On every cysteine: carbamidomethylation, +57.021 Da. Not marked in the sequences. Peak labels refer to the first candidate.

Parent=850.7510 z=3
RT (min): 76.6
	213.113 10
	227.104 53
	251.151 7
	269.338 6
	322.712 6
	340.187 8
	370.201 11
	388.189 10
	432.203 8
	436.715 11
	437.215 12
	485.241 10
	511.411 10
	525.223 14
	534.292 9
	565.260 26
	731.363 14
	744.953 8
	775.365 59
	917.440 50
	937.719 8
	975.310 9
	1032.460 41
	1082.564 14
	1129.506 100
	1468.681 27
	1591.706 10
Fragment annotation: y3 = 432.203; y5 = 731.363; y7 = 917.440; y8 = 1032.460; y9 = 1129.506; y9(2+) = 565.260; y12 = 1468.681; b2 = 251.151; b6 = 775.365; b6(2+) = 388.189; b7(2+) = 436.715; b8(2+) = 485.241; b9 = 1082.564; b3-H2O = 370.201; internal-PE = 227.104; internal-LPE = 340.187; internal-HCLN = 525.223; internal-PPLPE = 534.292
Candidate sequences:
1. HLHCLNPPLPEIPN[Deamidated]GEWLCPR, probability 50%
2. HIHCLNPPLPEIPN[Deamidated]GEWLCPR, probability 50%
Mass alone cannot separate the I and L versions.
Neutral mass: 2549.231 Da

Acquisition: Sampled organism(s): Homo sapiens. Recorded for this sample: material: cultured colon cancer cells; method: Q Exactive LC-MS/MS. MS/MS fragmentation: HCD.